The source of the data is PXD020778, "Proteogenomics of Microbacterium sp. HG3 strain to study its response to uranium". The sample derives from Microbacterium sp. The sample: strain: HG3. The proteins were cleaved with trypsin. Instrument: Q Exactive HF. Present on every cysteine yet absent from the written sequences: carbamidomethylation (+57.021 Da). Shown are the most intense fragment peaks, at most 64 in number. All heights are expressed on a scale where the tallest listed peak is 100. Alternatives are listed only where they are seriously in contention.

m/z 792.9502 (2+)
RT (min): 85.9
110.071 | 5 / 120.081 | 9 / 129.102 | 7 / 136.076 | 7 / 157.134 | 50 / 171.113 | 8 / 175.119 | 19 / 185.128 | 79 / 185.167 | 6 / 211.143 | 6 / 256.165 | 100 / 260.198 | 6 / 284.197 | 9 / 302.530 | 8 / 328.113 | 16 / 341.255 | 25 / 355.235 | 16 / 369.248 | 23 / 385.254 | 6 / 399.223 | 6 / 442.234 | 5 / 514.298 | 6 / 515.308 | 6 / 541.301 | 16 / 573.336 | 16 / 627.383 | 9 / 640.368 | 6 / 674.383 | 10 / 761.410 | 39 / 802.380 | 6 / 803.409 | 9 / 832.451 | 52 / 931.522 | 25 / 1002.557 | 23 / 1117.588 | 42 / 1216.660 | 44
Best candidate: ALAIVDAVASTGANALK (almost certain, 99%)
Chemical formula: C69H121N19O23 | Calculated mass: 1583.8883 Da | Mass error: -1.5 ppm | Intensity explained: 78% | Cleavages seen: 11 of 16 | Order taken from the database: A1-L2, G12-A15, L16-K17
Peak annotations:
y1-H2O	129.102
a2	157.134
AV internal	171.113
b2	185.128
b3	256.165
y2	260.198
AIV internal	284.197
a4	341.255
b4	369.248
AIVD internal	399.223
y6	573.336
y7	674.383
y8	761.410
y9	832.451
y10	931.522
y11	1002.557
y12	1117.588
y13	1216.660